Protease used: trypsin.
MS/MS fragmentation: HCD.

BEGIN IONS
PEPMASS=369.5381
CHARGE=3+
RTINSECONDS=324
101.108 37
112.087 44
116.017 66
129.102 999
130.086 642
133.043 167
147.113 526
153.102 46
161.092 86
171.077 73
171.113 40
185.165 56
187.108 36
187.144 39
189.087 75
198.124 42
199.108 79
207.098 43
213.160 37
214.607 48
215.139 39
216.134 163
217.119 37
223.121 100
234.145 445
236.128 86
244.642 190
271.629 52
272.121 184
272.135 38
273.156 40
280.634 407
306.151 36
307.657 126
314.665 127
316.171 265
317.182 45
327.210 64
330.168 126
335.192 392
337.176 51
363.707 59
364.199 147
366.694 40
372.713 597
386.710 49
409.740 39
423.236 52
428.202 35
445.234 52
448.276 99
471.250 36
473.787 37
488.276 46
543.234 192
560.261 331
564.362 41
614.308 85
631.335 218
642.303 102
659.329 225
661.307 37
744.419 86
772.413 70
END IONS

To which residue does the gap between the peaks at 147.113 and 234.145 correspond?
For a gap of 87.032, the match is serine (S), with residue mass 87.032.

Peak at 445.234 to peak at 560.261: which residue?
The interval measures 115.027 and matches aspartate (D), residue mass 115.027.

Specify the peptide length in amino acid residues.
Residues: 9.

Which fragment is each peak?
- y1 +K, 147.113
- y2 +S, 234.145
- y3 +T, 335.192
- y4 +I, 448.276
- y7++ +RDV, 409.740
- y8++ +K, 473.787
- b3 +C[Carbamidomethyl]KR, 445.234
- b3++, 223.121
- b4 +D, 560.261
- b4++, 280.634
- b5 +V, 659.329
- b5++, 330.168
- b6 +I, 772.413
- b6++, 386.710
- y1-H2O, 129.102
- y1-NH3, 130.086
- y2-H2O, 216.134
- y2-NH3, 217.119
- y3-H2O, 317.182
- b3-NH3++, 214.607
- b4-NH3, 543.234
- b4-H2O++, 271.629
- b4-NH3++, 272.121
- b5-NH3, 642.303
- a1, 133.043
- a5, 631.335
- a6, 744.419
- internal TS-CO, 161.092
- internal TS-H2O, 171.077
- internal VI-CO, 185.165
- internal IT-CO, 187.144
- internal TS, 189.087
- internal VI, 213.160
- internal IT, 215.139
- internal RD, 272.135
- immonium K, 101.108
- immonium R-NH3, 112.087

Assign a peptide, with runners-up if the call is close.
- C[Carbamidomethyl]KRDVITSK 99%

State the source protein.
Sulfotransferase 1B1 (Sult1b1, Q9QWG7), residues 70 to 78.